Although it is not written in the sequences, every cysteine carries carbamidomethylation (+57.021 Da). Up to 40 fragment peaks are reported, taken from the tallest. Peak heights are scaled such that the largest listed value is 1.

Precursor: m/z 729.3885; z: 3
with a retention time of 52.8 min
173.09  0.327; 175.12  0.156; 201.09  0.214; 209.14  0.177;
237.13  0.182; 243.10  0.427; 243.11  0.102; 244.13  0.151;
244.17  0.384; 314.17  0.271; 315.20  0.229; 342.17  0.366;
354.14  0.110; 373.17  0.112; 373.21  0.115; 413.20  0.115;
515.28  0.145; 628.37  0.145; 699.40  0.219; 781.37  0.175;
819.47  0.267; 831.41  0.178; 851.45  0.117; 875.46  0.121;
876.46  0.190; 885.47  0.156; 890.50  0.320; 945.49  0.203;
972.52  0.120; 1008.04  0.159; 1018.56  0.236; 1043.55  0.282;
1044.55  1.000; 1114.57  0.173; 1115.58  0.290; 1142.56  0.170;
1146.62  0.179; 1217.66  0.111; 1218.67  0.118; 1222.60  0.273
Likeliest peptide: TAAELLQNQAQQAGGSTTLKR
Reliability: 90%
Calculated monoisotopic mass: 2185.1451 Da
Matched intensity: 26%
Bonds covered: 9 of 20
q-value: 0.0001
Source protein: NFKB repressing factor (NKRF, A0A671X553)
Observed mass: 2185.144 Da
Order taken from the database: T1-A2, L5-Q9, G14-K20
Peak labels:
173.09 → b2
890.50 → y9
314.17 → int(AEL)
819.47 → y8
1018.56 → y10
1146.62 → y11
175.12 → y1
244.13 → b3
1218.67 → y12 isotope
373.17 → b4
1217.66 → y12
Likely co-fragmented peptide: KPAPEEEMDDCDAALAAEPK (3+), giving y2 244.17, y3 373.21, y5 515.28, y6 628.37, y7 699.40, b7 781.37, y9 885.47

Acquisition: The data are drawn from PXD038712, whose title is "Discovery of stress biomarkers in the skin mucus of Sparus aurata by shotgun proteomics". The specimen is from Sparus aurata. Experimental condition: material: skin mucus; treatment: hypoxia. Digestion was done with trypsin. The experiment used Q Exactive as its mass spectrometer.